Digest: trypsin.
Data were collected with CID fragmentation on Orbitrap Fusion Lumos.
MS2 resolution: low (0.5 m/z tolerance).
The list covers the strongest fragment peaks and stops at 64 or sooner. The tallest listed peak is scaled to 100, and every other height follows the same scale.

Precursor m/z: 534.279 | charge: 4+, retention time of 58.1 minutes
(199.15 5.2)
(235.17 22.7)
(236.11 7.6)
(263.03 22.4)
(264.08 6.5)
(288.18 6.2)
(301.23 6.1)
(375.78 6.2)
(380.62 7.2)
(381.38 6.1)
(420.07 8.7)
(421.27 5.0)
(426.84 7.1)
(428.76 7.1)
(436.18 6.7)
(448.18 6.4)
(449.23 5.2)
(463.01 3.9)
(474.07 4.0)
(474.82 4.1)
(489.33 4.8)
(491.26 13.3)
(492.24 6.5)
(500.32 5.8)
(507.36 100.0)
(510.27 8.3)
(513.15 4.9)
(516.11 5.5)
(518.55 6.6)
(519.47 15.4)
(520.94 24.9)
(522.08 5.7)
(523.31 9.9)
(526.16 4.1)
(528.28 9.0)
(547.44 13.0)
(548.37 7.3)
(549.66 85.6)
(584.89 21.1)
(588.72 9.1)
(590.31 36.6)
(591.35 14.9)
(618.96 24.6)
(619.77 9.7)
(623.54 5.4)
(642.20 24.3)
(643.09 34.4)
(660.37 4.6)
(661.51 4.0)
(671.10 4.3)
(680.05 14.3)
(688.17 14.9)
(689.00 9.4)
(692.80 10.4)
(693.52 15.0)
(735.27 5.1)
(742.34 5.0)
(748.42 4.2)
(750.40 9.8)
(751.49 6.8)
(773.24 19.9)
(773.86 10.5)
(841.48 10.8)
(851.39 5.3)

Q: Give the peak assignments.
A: y10^2 = 520.94, y11^2 +G = 549.66, y12^2 +W = 642.20, y13^2 +T = 692.80, b2 +YV = 263.03, b4 +DL = 491.26, b5 +V = 590.31, b6 +C[+57.0215] = 750.40, b7 +T = 851.39, b14^2 = 773.86, a2 = 235.17, b5 13C = 591.35

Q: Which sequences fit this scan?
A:
1. YVDLVC[+57.0215]TWGPALLGHAHPK, very strong